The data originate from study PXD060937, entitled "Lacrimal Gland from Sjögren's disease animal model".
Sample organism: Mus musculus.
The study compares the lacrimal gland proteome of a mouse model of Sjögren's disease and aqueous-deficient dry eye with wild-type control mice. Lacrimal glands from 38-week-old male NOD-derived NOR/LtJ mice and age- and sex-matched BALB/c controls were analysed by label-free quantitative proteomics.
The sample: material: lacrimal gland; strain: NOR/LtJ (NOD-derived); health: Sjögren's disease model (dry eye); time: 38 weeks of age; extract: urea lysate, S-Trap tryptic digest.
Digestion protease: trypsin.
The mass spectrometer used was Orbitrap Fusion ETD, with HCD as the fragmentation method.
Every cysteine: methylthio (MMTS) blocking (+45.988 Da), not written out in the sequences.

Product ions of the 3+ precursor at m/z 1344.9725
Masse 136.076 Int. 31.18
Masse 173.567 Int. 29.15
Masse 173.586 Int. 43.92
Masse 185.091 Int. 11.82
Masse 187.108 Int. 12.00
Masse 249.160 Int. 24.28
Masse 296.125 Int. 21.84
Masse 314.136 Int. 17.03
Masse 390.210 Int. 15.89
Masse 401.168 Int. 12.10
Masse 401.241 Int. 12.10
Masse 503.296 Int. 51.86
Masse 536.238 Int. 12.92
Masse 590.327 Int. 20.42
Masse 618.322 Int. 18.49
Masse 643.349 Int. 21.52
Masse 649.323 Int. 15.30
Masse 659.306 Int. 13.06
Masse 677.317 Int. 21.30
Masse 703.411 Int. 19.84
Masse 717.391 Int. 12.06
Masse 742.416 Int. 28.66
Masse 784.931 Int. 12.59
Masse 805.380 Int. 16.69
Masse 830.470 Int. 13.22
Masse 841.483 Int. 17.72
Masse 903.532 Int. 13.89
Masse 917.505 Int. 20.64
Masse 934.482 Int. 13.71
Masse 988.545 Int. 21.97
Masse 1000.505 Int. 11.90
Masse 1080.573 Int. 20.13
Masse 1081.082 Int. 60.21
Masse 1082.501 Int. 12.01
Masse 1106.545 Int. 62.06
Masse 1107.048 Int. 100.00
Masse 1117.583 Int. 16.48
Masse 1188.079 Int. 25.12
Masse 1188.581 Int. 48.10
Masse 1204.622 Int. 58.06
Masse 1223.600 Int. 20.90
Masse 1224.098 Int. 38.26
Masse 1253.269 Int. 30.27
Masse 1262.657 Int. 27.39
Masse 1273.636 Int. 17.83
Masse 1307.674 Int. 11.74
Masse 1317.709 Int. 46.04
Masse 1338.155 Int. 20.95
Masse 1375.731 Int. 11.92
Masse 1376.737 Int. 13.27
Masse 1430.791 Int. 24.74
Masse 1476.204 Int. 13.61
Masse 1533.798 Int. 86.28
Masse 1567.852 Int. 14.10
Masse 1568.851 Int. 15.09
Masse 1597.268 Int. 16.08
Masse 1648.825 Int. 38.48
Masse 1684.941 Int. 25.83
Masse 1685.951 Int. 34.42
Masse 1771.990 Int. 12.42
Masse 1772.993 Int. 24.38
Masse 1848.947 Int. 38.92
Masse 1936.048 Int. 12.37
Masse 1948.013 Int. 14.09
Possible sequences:
* LYPSESYLQNYEVAYPDCSPVHLISEASLVDLNTR with an M+1 precursor: fair
* LYPSESYLQ(+0.98)NYEVAYPDCSPVHLISEASLVDLNTR: speculative
The 1 Da shift has two readings: isotope or deamidation.
Protein: Mitochondrial amidoxime reducing component 2 (Mtarc2, Q922Q1)
Position in protein: 194-228
Organism: Mus musculus
Precursor neutral mass: 4031.896 Da (M+1 peak)
Fragment assignments under the best match: {"390.210": "y3", "503.296": "y4", "618.322": "y5", "717.391": "y6", "830.470": "y7", "917.505": "y8", "988.545": "y9", "1117.583": "y10", "1204.622": "y11", "1317.709": "y12", "1430.791": "y13", "1567.852": "y14", "1000.505": "y18^2", "1106.545": "y20^2", "1188.079": "y21^2", "1223.600": "y22^2", "1476.204": "y26^2", "677.317": "b6", "659.306": "b6-H2O", "249.160": "a2", "649.323": "a6", "296.125": "PSE-H2O internal", "314.136": "PSE internal", "401.168": "PSES internal", "136.076": "imm(Y)", "1107.048": "y20^2 iso1", "1188.581": "y21^2 iso1", "1224.098": "y22^2 iso1", "1568.851": "y14 iso1"}